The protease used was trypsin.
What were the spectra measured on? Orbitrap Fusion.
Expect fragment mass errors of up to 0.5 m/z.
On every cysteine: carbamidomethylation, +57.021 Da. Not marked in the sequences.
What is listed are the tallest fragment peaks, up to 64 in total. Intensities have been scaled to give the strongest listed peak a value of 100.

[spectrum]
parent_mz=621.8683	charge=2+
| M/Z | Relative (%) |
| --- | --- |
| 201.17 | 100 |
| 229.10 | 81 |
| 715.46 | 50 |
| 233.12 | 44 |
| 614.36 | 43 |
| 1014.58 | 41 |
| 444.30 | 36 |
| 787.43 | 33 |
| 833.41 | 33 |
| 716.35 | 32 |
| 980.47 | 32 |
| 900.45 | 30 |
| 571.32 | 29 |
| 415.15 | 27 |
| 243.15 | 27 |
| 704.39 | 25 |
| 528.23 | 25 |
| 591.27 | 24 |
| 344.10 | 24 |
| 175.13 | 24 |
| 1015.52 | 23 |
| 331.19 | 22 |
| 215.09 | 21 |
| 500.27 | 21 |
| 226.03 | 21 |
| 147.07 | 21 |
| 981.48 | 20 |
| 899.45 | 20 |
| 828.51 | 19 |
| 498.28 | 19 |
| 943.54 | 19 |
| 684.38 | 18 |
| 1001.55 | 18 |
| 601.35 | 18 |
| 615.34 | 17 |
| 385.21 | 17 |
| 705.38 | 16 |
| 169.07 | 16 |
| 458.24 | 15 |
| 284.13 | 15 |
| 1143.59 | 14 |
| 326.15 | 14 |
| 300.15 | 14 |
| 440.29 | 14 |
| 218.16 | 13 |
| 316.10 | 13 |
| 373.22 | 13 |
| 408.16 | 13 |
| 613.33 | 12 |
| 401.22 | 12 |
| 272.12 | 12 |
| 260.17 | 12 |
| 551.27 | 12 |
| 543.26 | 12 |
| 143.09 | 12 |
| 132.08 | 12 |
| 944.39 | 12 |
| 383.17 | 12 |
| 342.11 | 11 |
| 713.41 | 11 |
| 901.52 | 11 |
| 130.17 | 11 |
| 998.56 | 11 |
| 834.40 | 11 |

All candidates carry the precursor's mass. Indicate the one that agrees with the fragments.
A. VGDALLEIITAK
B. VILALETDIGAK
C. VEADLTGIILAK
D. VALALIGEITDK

Answer: C (VEADLTGIILAK).

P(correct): 99%
Ion assignments:
147.07,y1
201.17,a2
218.16,y2
229.10,b2
272.12,a3
300.15,b3
331.19,y3
415.15,b4
444.30,y4
500.27,a5
528.23,b5
614.36,y6
615.34,y6 M+1
715.46,y7
828.51,y8
943.54,y9
944.39,y9 M+1
1014.58,y10
1015.52,y10 M+1
1143.59,y11